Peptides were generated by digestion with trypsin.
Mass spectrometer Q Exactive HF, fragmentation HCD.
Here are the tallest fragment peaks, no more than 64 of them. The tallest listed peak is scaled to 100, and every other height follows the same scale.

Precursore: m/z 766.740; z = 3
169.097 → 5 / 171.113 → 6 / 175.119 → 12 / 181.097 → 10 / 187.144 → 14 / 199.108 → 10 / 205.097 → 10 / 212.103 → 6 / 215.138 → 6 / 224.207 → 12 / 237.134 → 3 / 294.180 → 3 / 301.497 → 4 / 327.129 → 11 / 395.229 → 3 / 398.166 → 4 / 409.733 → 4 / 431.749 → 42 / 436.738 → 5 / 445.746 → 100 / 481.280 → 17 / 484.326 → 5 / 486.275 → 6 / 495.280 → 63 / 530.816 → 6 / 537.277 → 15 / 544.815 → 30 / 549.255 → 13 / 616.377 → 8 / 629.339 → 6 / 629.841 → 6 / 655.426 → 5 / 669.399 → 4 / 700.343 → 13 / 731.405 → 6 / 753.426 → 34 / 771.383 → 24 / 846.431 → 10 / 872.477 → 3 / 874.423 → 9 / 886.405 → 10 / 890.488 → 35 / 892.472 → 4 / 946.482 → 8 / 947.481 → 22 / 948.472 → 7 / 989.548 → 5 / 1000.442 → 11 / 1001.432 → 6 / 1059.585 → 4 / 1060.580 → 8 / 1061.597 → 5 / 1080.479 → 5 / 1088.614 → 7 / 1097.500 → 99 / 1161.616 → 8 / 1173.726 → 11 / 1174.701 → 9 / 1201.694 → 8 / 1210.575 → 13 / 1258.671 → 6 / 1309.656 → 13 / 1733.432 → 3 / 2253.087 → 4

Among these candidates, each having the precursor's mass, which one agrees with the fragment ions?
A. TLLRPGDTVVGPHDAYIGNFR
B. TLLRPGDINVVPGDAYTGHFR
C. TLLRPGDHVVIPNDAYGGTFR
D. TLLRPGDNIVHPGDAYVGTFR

Candidate C. Matched b and y ions stand at 4 for A, 4 for B, 20 for C and 4 for D.

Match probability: 0.99
Ions assigned: 175.119: y1, 187.144: a2, 212.103: internal PN, 215.138: b2, 237.134: internal HV, 327.129: internal PND, 398.166: internal PNDA, 436.738: b8-H2O++, 445.746: b8++, 484.326: b4, 486.275: b9-H2O++, 495.280: b9++, 537.277: y5, 544.815: b10++, 549.255: y10++, 700.343: y6, 753.426: b7, 771.383: y7, 872.477: b8-H2O, 886.405: y8, 890.488: b8, 989.548: b9, 1000.442: y9, 1080.479: y10-NH3, 1088.614: b10, 1097.500: y10, 1201.694: b11, 1210.575: y11, 1309.656: y12